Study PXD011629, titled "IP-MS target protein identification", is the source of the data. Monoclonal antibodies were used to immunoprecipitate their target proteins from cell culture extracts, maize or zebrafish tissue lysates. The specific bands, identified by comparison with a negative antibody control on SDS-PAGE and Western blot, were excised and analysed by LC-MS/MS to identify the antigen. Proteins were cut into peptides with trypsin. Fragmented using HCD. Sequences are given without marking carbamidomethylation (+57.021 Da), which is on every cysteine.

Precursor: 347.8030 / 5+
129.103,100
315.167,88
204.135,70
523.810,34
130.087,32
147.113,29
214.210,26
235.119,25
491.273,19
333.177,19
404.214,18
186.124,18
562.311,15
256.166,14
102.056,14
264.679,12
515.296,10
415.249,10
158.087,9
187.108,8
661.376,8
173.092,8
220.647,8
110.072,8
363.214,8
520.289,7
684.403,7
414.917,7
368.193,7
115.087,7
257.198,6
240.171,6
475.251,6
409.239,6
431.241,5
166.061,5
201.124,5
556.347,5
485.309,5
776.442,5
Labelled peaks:
147.113  y1
204.135  y2
333.177  y3
404.214  y4
475.251  y5
257.198  b2
129.103  b2^2+
485.309  b4
556.347  b5
684.403  b7
523.810  b10^2+
130.087  y1-NH3
186.124  y2-H2O
187.108  y2-NH3
315.167  y3-H2O
158.087  y3-H2O^2+
240.171  b2-NH3
515.296  b10-NH3^2+
173.092  TA internal
235.119  PH internal
363.214  KPH internal
520.289  PHITA internal
102.056  imm E
110.072  imm H
Proposed sequence: KKEVAGAKPHITAAEGK (confident, 99%)
Modified residues: none; Elemental formula: C76H131N23O23; Backbone bonds with an ion: 10 of 16; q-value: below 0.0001; Neutral mass: 1733.979 Da; Stretches of unproven order: E3-V4, G6-A7, K8-H10, I11-T12